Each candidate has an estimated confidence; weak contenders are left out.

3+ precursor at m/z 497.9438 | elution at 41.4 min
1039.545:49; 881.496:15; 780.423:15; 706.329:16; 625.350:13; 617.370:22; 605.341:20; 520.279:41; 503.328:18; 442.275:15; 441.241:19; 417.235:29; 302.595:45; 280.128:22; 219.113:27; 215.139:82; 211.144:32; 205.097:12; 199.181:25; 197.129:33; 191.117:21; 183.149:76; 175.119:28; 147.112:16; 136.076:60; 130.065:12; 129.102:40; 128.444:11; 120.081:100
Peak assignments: a(2)+ = 215.139 | imm(Y) = 136.076 | y(9)+ = 1039.545 | y(9)++ = 520.279 | y(1)-H2O+ = 129.102 | y(11)+++ = 417.235 | y(5)+ = 617.370 | y(7)++ = 441.241 | y(4)+ = 503.328 | y(1)+ = 147.112 | y(7)+ = 881.496 | y(6)+ = 780.423 | y(11)++ = 625.350
Call: ELPISATYNSLRK - 99%
Calculated monoisotopic mass: 1490.8093 Da
Precursor mass error: +0.2 ppm
Explained intensity: 46%
Bond coverage: 7 of 12
Species: Aspergillus brasiliensis
Observed mass: 1490.810 Da

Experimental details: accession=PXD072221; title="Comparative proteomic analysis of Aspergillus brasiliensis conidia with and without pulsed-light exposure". The biological material was derived from Aspergillus brasiliensis CBS 101740. Recorded for this sample: strain: CBS 101740; material: conidia; treatment: untreated control; dose: 0 J/cm2. The sample was digested using trypsin. The instrument in this experiment was Q Exactive HF.